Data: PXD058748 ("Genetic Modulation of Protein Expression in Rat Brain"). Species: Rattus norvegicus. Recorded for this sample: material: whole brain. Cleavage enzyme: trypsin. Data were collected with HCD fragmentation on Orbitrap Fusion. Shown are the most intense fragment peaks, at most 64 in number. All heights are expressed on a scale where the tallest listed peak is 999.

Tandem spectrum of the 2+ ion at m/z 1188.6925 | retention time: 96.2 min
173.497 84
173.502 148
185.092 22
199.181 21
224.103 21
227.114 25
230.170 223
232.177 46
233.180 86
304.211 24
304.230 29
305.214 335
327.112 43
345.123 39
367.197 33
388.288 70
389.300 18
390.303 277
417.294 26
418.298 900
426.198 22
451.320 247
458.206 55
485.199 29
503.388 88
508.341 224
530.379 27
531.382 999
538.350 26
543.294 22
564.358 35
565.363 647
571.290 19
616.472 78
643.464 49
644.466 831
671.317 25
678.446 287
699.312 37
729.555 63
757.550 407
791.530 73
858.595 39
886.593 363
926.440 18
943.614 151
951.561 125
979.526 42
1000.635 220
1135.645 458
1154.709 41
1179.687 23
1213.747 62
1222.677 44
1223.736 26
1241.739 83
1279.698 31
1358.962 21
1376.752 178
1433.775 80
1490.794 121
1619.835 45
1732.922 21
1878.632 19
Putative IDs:
* (tmtpro)-LLLLEGGPGSPSC(cam)LLGGK(tmtpro) (confidence 99%)
Molecular formula: C94[13C]14H184N22[15N]4O30S
Calculated mass: 2375.3743 Da
Precursor error: -1.6 ppm
Intensity explained: 87%
Cleavages seen: 16 of 17
Protein match: HECT domain E3 ubiquitin protein ligase 4 (Hectd4, A0A8I5ZZM0)
Organism: Rattus norvegicus
Residues the ladder does not order: P11-S12
Annotation: 531.38 b2, 418.30 b1, 644.47 b3, 565.36 y3, 1135.65 y8, 757.55 b4, 886.59 b5, 305.21 cleaved tag, 678.45 y4, 390.30 a1, 451.32 y1, 508.34 y2, 1000.64 b7, 1376.75 y11, 943.61 b6, 951.56 y6, 1490.79 y13, 503.39 a2, 1241.74 b10, 1433.78 y12, 616.47 a3, 791.53 y5, 729.56 a4, 1213.75 a10, 458.21 int. PSC(cam)L, 1619.84 y14, 1222.68 y9, 327.11 int. PSC(cam)-H2O, 1154.71 b9, 858.60 a5, 345.12 int. PSC(cam), 1279.70 y10, 1223.74 b10-H2O, 1179.69 precursor-H2O²⁺, 426.20 int. PGSPS, 185.09 int. SP, 1732.92 y15, 571.29 int. PSC(cam)LL